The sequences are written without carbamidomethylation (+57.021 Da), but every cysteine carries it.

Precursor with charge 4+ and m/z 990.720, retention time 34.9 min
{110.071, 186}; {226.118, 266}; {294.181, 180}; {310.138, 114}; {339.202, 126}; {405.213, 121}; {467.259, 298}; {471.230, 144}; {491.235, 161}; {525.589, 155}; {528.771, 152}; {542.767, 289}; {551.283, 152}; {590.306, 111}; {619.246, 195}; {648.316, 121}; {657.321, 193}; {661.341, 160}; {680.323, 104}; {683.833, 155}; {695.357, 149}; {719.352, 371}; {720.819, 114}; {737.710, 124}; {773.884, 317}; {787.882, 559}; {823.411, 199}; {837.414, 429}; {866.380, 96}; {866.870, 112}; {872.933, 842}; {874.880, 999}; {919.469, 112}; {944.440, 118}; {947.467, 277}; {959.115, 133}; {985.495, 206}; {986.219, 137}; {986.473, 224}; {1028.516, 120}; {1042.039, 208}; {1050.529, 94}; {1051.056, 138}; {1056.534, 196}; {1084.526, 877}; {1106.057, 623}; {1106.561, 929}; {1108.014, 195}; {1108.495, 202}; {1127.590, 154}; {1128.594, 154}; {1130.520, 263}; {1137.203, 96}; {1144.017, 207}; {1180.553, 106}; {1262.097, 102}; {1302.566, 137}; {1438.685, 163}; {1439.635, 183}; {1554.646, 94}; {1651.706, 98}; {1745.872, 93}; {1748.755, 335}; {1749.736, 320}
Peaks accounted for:
- 294.181: y2
- 551.283: y4
- 680.323: y5
- 944.440: y7
- 1130.520: y8
- 1302.566: y10
- 1439.635: y11
- 1554.646: y12
- 1651.706: y13
- 1748.755: y14
- 874.880: y14++
- 1108.014: y18++
- 959.115: y26+++
- 471.230: b4
- 947.467: b10
- 1084.526: b11
- 542.767: b11++
- 648.316: b14++
- 683.833: b15++
- 719.352: b16++
- 787.882: b17++
- 525.589: b17+++
- 837.414: b18++
- 872.933: b19++
- 985.495: b21++
- 657.321: b21+++
- 1042.039: b22++
- 1106.057: b23++
- 737.710: b23+++
- 405.213: y3-NH3
- 919.469: a10
- 1056.534: a11
- 986.219: parent-NH3++++
- 226.118: internal PQ
- 310.138: internal PPD
- 339.202: internal PQL
- 467.259: internal PQLQ
- 491.235: internal PGGAAH
- 619.246: internal PPDHGD
- 110.071: imm H
- 986.473: parent-NH3++++ M+1
- 1106.561: b23++ M+1
First choice: GQERPGPGPAHPGGAAHVAPQLQPPDHGDWTYEEQFK picked at isotope +1, probability 80%; or GQERPGPGPAHPGGAAHVAPQLQ[+0.9840]PPDHGDWTYEEQFK, probability 5%
Precursor neutral mass: 3958.851 Da (M+1 peak)

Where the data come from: Taxonomy: Homo sapiens. The experiment used HCD for fragmentation.